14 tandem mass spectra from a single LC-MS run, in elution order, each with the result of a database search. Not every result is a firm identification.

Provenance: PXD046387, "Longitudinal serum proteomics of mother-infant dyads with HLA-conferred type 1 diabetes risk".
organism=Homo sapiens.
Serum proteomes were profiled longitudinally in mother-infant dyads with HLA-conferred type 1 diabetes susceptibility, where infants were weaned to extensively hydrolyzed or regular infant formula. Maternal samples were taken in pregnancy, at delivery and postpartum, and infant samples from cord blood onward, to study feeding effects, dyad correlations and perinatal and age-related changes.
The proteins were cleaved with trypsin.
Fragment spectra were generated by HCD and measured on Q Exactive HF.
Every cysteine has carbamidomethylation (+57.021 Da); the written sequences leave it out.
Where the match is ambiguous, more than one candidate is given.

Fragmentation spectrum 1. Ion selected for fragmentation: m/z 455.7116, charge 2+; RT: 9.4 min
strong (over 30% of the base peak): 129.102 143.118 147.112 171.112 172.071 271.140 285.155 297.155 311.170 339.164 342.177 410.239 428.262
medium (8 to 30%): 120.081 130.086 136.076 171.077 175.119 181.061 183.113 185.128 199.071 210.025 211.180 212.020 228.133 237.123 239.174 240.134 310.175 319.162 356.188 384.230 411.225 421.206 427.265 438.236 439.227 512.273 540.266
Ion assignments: 129.102: y1-H2O | 130.086: y1-NH3 | 136.076: Imm-Y | 147.112: y1 | 199.071: b2-H2O | 310.175: y2 | 319.162: y5++ | 339.164: y6-NH3++ | 411.225: y3 | 540.266: y4
Match: ESGPT[Formyl]TYK
Confidence in the match: low, 55%
Competing matches: ESGPTT[Formyl]YK - very low, 20%; ES[Formyl]GPTTYK - very low, 5%
The peaks do not settle the modification site.

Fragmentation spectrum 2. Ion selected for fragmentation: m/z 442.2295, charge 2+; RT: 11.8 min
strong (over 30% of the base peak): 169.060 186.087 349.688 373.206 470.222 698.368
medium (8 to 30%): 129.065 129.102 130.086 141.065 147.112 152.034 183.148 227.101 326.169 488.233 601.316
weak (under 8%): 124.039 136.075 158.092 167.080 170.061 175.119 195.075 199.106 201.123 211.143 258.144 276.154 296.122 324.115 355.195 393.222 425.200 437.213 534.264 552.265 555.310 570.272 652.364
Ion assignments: 129.102: y1-H2O | 130.086: y1-NH3 | 147.112: y1 | 158.092: a2 | 169.060: b2-NH3 | 183.148: int PL-CO | 186.087: b2 | 199.106: int PE-CO | 211.143: int PL | 227.101: int PE | 258.144: y2-H2O | 276.154: y2 | 326.169: int PLS[Formyl] | 349.688: y6++ | 355.195: y3-H2O | 373.206: y3 | 470.222: y4-H2O | 488.233: y4 | 552.265: int PLS[Formyl]PE | 601.316: y5 | 698.368: y6
Match: GQPLS[Formyl]PEK
Confidence in the match: fairly high, 90%
Bonds covered: 6 of 7

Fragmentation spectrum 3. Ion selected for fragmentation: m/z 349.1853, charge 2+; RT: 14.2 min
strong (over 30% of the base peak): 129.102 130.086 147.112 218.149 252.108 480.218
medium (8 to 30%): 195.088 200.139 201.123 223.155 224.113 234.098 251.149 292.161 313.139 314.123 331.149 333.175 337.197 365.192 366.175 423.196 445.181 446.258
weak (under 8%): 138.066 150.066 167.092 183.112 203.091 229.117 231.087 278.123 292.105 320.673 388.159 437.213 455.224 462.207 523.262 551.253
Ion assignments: 129.102: y1-H2O | 130.086: y1-NH3 | 147.112: y1 | 167.092: int GH-CO | 195.088: int GH | 200.139: y2-H2O | 201.123: y2-NH3 | 218.149: y2 | 223.155: int HL-CO | 224.113: a3 | 229.117: int LD | 234.098: b3-H2O | 251.149: int HL | 252.108: b3 | 292.161: y5++ | 320.673: y6++ | 333.175: y3 | 337.197: a4 | 365.192: b4 | 366.175: int HLD | 423.196: int GHLD | 437.213: int HLDA | 446.258: y4 | 462.207: b5-H2O | 480.218: b5 | 523.262: a6 | 551.253: b6
Match: GGHLDAK
Confidence in the match: high, 99%
Bonds covered: 6 of 6
Specificity: one end was not made by the enzyme

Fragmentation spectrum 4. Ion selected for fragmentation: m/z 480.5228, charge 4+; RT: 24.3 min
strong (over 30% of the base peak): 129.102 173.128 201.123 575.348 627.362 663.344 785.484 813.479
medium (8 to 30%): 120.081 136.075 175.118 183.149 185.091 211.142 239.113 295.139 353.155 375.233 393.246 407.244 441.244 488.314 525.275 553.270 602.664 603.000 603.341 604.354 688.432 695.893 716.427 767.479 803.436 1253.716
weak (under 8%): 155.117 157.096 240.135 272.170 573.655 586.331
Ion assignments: 173.128: a2 | 175.118: y1 | 183.149: int PL-CO | 201.123: b2 | 211.142: int PL | 239.113: int TH | 353.155: int NTH | 375.233: y3 | 393.246: y7++ | 488.314: y4 | 573.655: y15+++ | 575.348: y5 | 602.664: y16+++ | 603.000: y16+++ isotope | 627.362: y11++ | 688.432: y6 | 695.893: y12++ | 767.479: y7-H2O | 785.484: y7 | 803.436: y14++ | 1253.716: y11
Match: LSINTHPS[Formyl]QKPLSITVR
Confidence in the match: medium, 75%
Competing matches: LSINTHPSQKPLS[Formyl]ITVR - very low, 5%; LSINTHPSQK[Formyl]PLSITVR - very low, 5%
The peaks do not settle the modification site.

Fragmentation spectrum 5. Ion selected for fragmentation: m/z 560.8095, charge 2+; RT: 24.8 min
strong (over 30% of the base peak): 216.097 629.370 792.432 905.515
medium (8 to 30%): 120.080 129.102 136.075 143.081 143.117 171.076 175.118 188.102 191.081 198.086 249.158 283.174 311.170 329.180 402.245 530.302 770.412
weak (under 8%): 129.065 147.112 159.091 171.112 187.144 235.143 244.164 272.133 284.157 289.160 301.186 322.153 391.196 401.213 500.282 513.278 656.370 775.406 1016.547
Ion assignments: 120.080: Imm-F | 175.118: y1 | 188.102: a2 | 198.086: b2-H2O | 216.097: b2 | 272.133: y2-H2O | 301.186: a3 | 311.170: b3-H2O | 329.180: b3 | 775.406: y6-NH3 | 792.432: y6 | 905.515: y7
Match: NTIQKFVS[Formyl]R
Confidence in the match: very low, 25%
Competing matches: NTIQK[Formyl]FVSR - very low, 15%
The peaks do not settle the modification site.

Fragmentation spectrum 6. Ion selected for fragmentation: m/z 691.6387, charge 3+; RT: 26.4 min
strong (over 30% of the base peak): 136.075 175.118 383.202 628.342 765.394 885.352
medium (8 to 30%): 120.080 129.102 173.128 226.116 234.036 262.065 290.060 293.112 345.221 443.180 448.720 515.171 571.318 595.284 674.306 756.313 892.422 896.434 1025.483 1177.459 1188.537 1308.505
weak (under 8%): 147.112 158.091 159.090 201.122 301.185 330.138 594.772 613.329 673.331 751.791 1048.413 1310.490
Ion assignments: 136.075: Imm-Y | 158.091: y1-NH3 | 175.118: y1 | 226.116: int PQ | 290.060: b2-H2O | 293.112: int YE | 345.221: y3 | 383.202: y7++ | 448.720: y8++ | 515.171: b4-H2O | 571.318: y5 | 594.772: y10++ | 628.342: y6 | 751.791: b12++ | 756.313: b6-H2O | 765.394: y7 | 885.352: b7 | 896.434: y8 | 1025.483: y9 | 1048.413: b8 | 1177.459: b9 | 1188.537: y10 | 1308.505: b10
Match: M[Oxidation]CPQLQQ[Ammonia-loss]YEMHGPEGLR
Confidence in the match: low, 40%
Competing matches: M[Oxidation]CPQLQ[Ammonia-loss]QYEMHGPEGLR - very low, 25%; M[Oxidation]CPQ[Ammonia-loss]LQQYEMHGPEGLR - very low, 10%
The peaks do not settle the modification site.

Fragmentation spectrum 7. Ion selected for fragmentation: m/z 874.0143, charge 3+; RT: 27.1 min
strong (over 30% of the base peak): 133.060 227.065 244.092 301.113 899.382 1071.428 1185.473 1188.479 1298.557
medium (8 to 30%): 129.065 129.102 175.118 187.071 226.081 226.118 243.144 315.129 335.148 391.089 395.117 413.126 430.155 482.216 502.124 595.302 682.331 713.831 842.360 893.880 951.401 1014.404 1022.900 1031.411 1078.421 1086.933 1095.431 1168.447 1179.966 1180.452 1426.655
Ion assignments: 175.118: y1 | 187.071: int GE | 226.081: b2-H2O | 227.065: b2-NH3 | 243.144: int NK | 244.092: b2 | 301.113: b3 | 315.129: int QGE | 335.148: y2 | 391.089: int CDD | 413.126: b4-NH3 | 430.155: b4 | 482.216: y3 | 595.302: y4 | 682.331: y5 | 713.831: y12++ | 842.360: y6 | 893.880: y15++ | 899.382: y7 | 951.401: y16++ | 1014.404: y8 | 1022.900: y17-NH3++ | 1031.411: y17++ | 1071.428: y9 | 1086.933: y18-NH3++ | 1095.431: y18++ | 1168.447: y10-NH3 | 1179.966: y20-NH3++ | 1185.473: y10 | 1188.479: y20++ | 1298.557: y11 | 1426.655: y12
Match: DQGEQCDDMNKINGDGCSLFCR isolated at M+1
Confidence in the match: high, 99%
Bonds covered: 18 of 21

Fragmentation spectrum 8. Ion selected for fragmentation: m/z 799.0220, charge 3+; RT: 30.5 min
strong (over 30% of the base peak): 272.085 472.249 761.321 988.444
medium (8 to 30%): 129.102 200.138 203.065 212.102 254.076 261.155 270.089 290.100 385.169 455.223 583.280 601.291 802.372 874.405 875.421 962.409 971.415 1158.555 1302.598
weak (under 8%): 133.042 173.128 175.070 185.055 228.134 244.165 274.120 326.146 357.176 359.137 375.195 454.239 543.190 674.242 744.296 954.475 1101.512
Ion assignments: 129.102: y1-H2O | 133.042: Imm-C(cam) | 175.070: a2 | 185.055: b2-H2O | 200.138: int LN-CO | 203.065: b2 | 212.102: int PN | 228.134: int LN | 254.076: b3-H2O | 261.155: y2 | 272.085: b3 | 274.120: int LC | 326.146: int PNN | 357.176: a4 | 375.195: y3 | 385.169: b4 | 454.239: y4-H2O | 455.223: y4-NH3 | 472.249: y4 | 583.280: y5-H2O | 601.291: y5 | 744.296: y6-NH3 | 761.321: y6 | 874.405: y7 | 962.409: b17++ | 971.415: y8-NH3 | 988.444: y8 | 1158.555: y10 | 1302.598: y12
Match: DSS[Dehydrated]LCKLCM[Oxidation]GSGLNLCEPNNK
Confidence in the match: low, 50%
Competing matches: D[Dehydrated]SSLCKLCM[Oxidation]GSGLNLCEPNNK - very low, 25%; DS[Dehydrated]SLCKLCM[Oxidation]GSGLNLCEPNNK - very low, 10%
The peaks do not settle the modification site.

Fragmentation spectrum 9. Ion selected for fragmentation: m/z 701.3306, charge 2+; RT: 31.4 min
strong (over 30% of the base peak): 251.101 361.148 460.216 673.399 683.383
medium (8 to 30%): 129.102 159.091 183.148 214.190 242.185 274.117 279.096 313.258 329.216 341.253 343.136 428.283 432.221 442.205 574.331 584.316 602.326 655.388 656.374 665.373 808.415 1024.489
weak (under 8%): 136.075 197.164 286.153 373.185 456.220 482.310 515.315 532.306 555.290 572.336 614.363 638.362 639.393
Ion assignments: 129.102: y1-H2O | 136.075: Imm-Y | 251.101: a2 | 279.096: b2 | 532.306: y6 | 808.415: y8 | 1024.489: y10
Match: DYVSQ[Deamidated]FEGSALGK
Confidence in the match: medium, 70%

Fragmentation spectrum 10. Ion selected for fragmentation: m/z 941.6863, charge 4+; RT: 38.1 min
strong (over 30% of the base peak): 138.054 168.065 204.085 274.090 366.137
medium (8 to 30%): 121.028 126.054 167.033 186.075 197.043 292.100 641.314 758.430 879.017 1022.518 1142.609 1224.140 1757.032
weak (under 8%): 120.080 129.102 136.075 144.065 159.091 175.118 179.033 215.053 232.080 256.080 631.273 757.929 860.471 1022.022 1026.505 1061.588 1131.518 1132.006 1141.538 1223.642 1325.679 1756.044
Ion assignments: none made
Match: not identified

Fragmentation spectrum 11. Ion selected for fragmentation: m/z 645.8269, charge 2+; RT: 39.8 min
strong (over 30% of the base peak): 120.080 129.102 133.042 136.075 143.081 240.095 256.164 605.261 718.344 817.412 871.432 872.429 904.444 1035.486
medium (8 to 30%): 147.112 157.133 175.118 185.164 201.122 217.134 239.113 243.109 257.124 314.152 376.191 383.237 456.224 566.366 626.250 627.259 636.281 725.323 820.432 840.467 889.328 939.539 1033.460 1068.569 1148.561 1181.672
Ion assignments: 143.081: b1 | 175.118: y1 | 256.164: b2 | 376.191: y3 | 456.224: b4-H2O | 605.261: y5 | 718.344: y6 | 817.412: y7 | 904.444: y8 | 1035.486: y9 | 1148.561: y10
Match: [Carbamyl]-VLMSVLNDNSR
Confidence in the match: fairly high, 85%
Bonds covered: 8 of 10

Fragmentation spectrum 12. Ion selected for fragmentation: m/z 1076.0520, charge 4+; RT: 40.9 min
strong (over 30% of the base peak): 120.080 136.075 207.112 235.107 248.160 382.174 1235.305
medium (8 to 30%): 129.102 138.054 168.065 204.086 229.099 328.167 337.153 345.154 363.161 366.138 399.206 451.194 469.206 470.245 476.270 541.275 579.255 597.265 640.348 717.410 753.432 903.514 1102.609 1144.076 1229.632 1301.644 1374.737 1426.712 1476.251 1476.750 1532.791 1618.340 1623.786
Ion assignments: 120.080: Imm-F | 129.102: y1-H2O | 136.075: Imm-Y | 207.112: a2 | 229.099: int PM | 235.107: b2 | 248.160: y2 | 328.167: int PMV | 382.174: b3 | 399.206: int PMVA | 451.194: b4-H2O | 469.206: b4 | 470.245: int PMVAA | 476.270: y4 | 541.275: int PMVAAA | 579.255: b5-H2O | 597.265: b5 | 717.410: y6 | 903.514: y8 | 1144.076: y20++ | 1235.305: y34+++ | 1301.644: y23++ | 1374.737: y12 | 1426.712: y25++ | 1476.251: y26++ | 1476.750: y26++ isotope | 1532.791: y27++
Match: AYFSQPMVAAAVIVHLVTDGTYYGDQKQETISVQLLDTK isolated at M+1
Confidence in the match: fairly high, 90%
Bonds covered: 14 of 38

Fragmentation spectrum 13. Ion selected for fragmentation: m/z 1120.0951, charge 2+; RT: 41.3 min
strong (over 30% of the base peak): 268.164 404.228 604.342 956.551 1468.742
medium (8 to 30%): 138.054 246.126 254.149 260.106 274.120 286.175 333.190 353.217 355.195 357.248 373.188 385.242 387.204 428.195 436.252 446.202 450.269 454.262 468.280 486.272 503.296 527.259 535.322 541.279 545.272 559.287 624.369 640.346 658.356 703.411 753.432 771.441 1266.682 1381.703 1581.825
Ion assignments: 268.164: b3-H2O | 286.175: b3 | 333.190: y2 | 357.248: a4 | 373.188: int LVC | 385.242: b4 | 387.204: y3-NH3 | 404.228: y3 | 486.272: y4-NH3 | 503.296: y4 | 527.259: b5-H2O | 545.272: b5 | 640.346: b6-H2O | 658.356: b6 | 753.432: b7-H2O | 771.441: b7
Match: ATLVCLISDFYPGAVKVAWK isolated at M+1
Confidence in the match: fairly high, 90%
Bonds covered: 8 of 19

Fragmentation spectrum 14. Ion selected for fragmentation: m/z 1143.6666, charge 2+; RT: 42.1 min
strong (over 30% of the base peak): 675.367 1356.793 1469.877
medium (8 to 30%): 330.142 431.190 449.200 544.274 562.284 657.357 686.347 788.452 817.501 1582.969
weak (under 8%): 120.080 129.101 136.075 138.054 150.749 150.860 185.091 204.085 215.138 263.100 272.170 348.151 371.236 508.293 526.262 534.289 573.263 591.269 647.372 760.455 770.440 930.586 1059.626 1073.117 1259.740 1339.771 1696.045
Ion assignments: 136.075: Imm-Y | 185.091: int PS | 215.138: int TL | 272.170: y2 | 330.142: int PSY-H2O | 348.151: int PSY | 371.236: y3 | 449.200: int PSYT | 508.293: y4 | 562.284: int PSYTL | 573.263: b5-H2O | 591.269: b5 | 675.367: int PSYTLI | 686.347: b6-H2O | 817.501: y7 | 930.586: y8 | 1059.626: y9 | 1259.740: y11 | 1339.771: y12-NH3 | 1356.793: y12 | 1469.877: y13 | 1582.969: y14 | 1696.045: y15
Match: [Carbamyl]-VPSYTLILPSLELPVLHVPR
Confidence in the match: fairly high, 85%
Bonds covered: 11 of 19